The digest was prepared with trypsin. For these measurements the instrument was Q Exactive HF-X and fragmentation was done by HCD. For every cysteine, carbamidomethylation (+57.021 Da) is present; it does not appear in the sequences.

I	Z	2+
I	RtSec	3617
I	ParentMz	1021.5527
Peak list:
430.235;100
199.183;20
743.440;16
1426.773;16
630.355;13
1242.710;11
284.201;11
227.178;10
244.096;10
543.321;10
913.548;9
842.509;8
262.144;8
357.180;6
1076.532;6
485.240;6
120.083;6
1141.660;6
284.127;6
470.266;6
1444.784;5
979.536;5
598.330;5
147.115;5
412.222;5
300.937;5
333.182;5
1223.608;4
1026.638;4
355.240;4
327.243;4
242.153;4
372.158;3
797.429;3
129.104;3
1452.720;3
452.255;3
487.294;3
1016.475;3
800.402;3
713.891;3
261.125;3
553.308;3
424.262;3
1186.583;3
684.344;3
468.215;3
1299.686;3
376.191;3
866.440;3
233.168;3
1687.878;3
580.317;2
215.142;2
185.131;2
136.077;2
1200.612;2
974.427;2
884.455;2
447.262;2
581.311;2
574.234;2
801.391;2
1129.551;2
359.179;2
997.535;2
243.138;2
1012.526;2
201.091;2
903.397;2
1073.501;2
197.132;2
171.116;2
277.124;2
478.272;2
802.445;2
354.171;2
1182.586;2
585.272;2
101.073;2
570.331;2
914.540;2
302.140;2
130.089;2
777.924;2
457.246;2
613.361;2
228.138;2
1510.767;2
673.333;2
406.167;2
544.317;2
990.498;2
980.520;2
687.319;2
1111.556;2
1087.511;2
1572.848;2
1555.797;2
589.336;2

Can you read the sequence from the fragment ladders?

Neutral precursor mass: 2041.091 Da, from m/z 1021.5527 at charge 2+.

y ladder, read from the C-terminal end, beginning with water plus a proton (19.018):
y1 147.115: +128.097 = K
y2 262.144: +115.029 = D
y3 333.182: +71.038 = A
y4 430.235: +97.053 = P
y5 543.321: +113.086 = L/I
y6 630.355: +87.034 = S
y7 743.440: +113.085 = L/I
y8 842.509: +99.069 = V
y9 913.548: +71.039 = A
y10 1026.638: +113.090 = L/I
y11 1141.660: +115.022 = D
y12 1242.710: +101.050 = T
y 1444.784: +202.074 = tentatively A + M, or D + S, order unknown
y 1572.848: +128.064 = Q
y 1687.878: +115.030 = D
The last y ion falls 354.22 short of MH+, which corresponds to a gap of unknown composition

b ladder (N-terminus first), start = proton (1.007):
b2 227.178: +226.171 = perhaps L/I + L/I
b3 284.201: +57.023 = G
b4 355.240: +71.039 = A
b5 470.266: +115.026 = D
b6 598.330: +128.064 = Q
b 800.402: +202.072 = tentatively A + M, or D + S, order unknown
b 1016.475: +216.073 = tentatively D + T, or E + S, order unknown
b 1200.612: +184.137 = tentatively A + L/I, order unknown
b 1299.686: +99.074 = V

So far the sequence reads <gap 226.171>GADQ<gap 202.072>TDLAVLSLPADK, with masses in place of the unread parts. Mass does not tell L from I, so L stands for either.

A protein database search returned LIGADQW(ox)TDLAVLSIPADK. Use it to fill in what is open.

Gap 226.171 -> LI (226.168)
Gap 202.072 -> W(ox) (202.074)
The peptide's calculated mass is 2041.073 Da.

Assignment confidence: probable, 90%
Assigned peaks: {"y1": 147.115, "y2": 262.144, "y3": 333.182, "y4": 430.235, "y5": 543.321, "y6": 630.355, "y7": 743.440, "y8": 842.509, "y9": 913.548, "y10": 1026.638, "y11": 1141.660, "y12": 1242.710, "y13": 1444.784, "y14": 1572.848, "y15": 1687.878, "b2": 227.178, "b3": 284.201, "b4": 355.240, "b5": 470.266, "b6": 598.330, "b7": 800.402, "b9": 1016.475, "b11": 1200.612, "b12": 1299.686, "y1-H2O": 129.104, "y1-NH3": 130.089, "y4-H2O": 412.222, "y13-H2O": 1426.773, "y13-H2O(2+)": 713.891, "y14-H2O(2+)": 777.924, "b5-H2O": 452.255, "b6-H2O": 580.317, "b10-H2O": 1111.556, "b11-H2O": 1182.586, "a2": 199.183, "a4": 327.243, "a6": 570.331, "int. IG": 171.116, "int. LA": 185.131, "int. IGA": 242.153, "int. DQ": 244.096, "int. PAD": 284.127, "int. IGAD": 357.180, "int. GADQ": 372.158, "Imm-Q": 101.073}